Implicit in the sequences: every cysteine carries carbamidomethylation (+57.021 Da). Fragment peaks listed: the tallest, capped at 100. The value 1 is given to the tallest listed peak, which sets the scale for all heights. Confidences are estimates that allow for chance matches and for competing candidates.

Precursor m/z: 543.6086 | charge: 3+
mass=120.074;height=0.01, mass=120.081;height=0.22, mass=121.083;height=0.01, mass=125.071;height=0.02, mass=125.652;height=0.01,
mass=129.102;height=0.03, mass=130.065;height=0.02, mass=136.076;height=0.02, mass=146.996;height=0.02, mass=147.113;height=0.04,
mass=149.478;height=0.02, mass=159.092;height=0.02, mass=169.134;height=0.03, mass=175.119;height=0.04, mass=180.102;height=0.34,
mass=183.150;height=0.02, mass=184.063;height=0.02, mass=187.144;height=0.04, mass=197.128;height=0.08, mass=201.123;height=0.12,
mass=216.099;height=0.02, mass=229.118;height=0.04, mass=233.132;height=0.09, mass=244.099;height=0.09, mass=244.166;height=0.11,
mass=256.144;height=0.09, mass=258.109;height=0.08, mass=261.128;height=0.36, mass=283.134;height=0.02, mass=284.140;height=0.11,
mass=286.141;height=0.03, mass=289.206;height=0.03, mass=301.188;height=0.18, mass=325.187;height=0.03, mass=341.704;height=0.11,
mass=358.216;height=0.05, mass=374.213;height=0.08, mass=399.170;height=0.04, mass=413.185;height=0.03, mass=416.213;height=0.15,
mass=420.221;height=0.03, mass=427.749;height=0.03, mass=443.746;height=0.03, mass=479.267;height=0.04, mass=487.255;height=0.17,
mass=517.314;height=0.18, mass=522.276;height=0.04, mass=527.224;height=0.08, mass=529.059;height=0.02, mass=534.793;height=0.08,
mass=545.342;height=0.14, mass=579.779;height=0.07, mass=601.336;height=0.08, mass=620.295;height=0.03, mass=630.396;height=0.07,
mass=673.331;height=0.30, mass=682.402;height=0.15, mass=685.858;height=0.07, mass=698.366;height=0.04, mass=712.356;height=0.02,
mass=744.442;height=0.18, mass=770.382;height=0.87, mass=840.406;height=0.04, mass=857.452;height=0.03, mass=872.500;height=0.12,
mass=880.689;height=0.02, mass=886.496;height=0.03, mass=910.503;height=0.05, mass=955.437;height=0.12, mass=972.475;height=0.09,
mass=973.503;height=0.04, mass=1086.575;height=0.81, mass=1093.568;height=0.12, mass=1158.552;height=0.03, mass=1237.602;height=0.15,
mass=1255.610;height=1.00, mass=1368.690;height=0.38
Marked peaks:
147.11: y1 +K
244.17: y2 +P
301.19: y3 +G
416.21: y4 +N(deam)
601.34: y6 +GK
857.45: y8 +QQ
972.48: y9 +D
1158.55: y10 +W
579.78: y10^2
1255.61: y11 +P
1368.69: y12 +L
261.13: b2 +IM(ox)
374.21: b3 +L
129.10: y1-H2O
712.36: y7-NH3
955.44: y9-NH3
1237.60: y11-H2O
197.13: b2-CH4SO
233.13: a2
522.28: precursor-CH4SO^3
399.17: internal PWD
527.22: internal PWDQ
159.09: imm(W)
Rank 1: IM(ox)LPWDQQGKN(deam)GPK
Match confidence: 99%
PTMs: oxidation on M2 and deamidation on N11
Theoretical neutral mass: 1627.8028 Da
Mass error: +0.7 ppm
Intensity explained: 38%
Bond coverage: 10 of 13
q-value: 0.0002
Order taken from the database: I1-M2, G9-K10

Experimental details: Species in the dataset: Spodoptera frugiperda and Trichoplusia ni. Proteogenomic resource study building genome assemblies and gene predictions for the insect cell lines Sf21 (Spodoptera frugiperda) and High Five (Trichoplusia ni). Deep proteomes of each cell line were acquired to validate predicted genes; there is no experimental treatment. Recorded for this sample: strain: High Five; material: cells; extract: tryptic peptides, high pH reversed-phase prefractionated; method: MaxQuant Andromeda peak list, HCD FTMS. Digestion: trypsin. The peak lists were processed by MaxQuant, which moves fragments of known charge to their 1+ m/z.